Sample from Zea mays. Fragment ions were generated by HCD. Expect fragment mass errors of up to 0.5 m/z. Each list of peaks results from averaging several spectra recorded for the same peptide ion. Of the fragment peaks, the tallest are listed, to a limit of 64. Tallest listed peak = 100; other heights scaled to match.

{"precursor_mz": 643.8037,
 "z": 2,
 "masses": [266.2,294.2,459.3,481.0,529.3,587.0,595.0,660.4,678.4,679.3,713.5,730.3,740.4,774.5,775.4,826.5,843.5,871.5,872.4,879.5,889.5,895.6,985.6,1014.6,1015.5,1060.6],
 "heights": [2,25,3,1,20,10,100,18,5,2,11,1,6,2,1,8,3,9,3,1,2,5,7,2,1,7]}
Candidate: RHS[+79.9663]LPSPNNGK
Estimated confidence: 65%
Other candidates: RHSLPS[+79.9663]PNNGK, probability 35%
Localization is not certain.
Interpreted peaks, taking the likeliest candidate: a2 (266.2) | b2 (294.2) | y5 (529.3) | parent-H3PO4(2+) (595.0) | b6-H3PO4 (660.4) | y7 (713.5) | b6-H2O (740.4) | y8 (826.5) | b8-H3PO4 (871.5) | b8-H3PO4 13C (872.4) | y9-H3PO4 (895.6) | b9-H3PO4 (985.6)